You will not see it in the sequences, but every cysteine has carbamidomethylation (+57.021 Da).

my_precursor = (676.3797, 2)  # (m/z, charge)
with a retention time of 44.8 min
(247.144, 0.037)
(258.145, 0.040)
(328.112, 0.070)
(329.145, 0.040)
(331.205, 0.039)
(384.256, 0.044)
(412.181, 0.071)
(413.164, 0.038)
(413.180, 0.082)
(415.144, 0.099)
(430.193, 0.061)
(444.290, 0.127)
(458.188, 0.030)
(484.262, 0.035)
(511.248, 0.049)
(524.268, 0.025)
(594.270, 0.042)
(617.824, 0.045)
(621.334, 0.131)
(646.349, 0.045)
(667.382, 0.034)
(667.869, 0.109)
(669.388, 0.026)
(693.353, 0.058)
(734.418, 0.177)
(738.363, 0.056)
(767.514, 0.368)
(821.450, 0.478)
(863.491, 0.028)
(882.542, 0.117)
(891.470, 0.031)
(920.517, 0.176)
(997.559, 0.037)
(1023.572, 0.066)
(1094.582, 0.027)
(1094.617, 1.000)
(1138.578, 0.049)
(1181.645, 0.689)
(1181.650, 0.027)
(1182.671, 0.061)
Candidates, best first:
#1 AVSPDDPLILVGR 99%
Molecular formula: C60H102N16O19
Calculated mass: 1350.7507 Da
Error: -4.3 ppm
Intensity explained: 44%
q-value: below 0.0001
From protein: Ribosome maturation factor RimM (rimM, Q9A2B4)
Position in protein: 2-14
Stretches of unproven order: A1-V2, P7-I9, V11-R13
Fragment ions: 331.205 y3+, 444.290 y4+, 767.514 y7+, 384.256 y7++, 882.542 y8+, 997.559 y9+, 1094.617 y10+, 1181.650 y11+, 258.145 b3+, 667.382 prec-H2O++, 667.869 prec-NH3++, 328.112 internal PDD, 415.144 internal SPDD
Likely co-fragmented peptide: VNDTVSLFLDAR (2+), giving 329.145 b3+, 430.193 b4+, 621.334 y5+, 734.418 y6+, 821.450 y7+, 920.517 y8+

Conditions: The sample was sourced from Caulobacter vibrioides NA1000. The sample: strain: NA1000; medium: PYE. The digest was prepared with trypsin. The spectra were recorded on timsTOF Pro.